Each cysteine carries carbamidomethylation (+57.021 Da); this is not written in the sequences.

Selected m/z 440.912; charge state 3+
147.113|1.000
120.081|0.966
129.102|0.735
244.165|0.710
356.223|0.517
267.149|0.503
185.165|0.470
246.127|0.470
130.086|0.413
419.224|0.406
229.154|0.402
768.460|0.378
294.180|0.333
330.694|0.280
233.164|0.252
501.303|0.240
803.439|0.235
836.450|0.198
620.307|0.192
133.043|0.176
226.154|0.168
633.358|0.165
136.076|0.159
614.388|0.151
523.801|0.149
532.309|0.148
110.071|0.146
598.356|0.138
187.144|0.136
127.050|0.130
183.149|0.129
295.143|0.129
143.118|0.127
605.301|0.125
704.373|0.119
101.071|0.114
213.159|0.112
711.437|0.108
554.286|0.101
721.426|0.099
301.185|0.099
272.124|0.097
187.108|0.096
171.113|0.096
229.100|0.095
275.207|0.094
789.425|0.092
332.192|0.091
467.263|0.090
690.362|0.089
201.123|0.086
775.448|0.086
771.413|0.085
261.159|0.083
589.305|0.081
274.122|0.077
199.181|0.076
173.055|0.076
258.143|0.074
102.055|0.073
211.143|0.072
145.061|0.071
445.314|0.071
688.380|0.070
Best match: GDLRFVTISGQK - 99%
Modified residues: none
Molecular formula: C58H97N17O18
Bond coverage: 7 of 11
From protein: Microtubule-actin cross-linking factor 1, isoforms 1/2/3/4/5 (MACF1, Q9UPN3)
Protein positions: 3937-3948
Stretches of unproven order: G1-D2, L3-F5, G10-Q11
What each peak is: 101.07 (imm Q), 120.08 (imm F), 129.10 (y1-H2O), 130.09 (y1-NH3), 145.06 (a2), 147.11 (y1), 173.06 (b2), 258.14 (a3), 332.19 (y3), 419.22 (y4), 532.31 (y5), 589.31 (b5), 633.36 (y6), 688.38 (b6), 771.41 (b7-H2O), 789.43 (b7)

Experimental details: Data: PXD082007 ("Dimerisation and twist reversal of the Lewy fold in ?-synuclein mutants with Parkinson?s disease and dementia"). Sample origin: Homo sapiens. Sample conditions: material: brain; extract: sarkosyl-insoluble fraction; method: label-free LC-MS/MS, Q Exactive Plus. The sample was digested using trypsin. The experiment used HCD for fragmentation.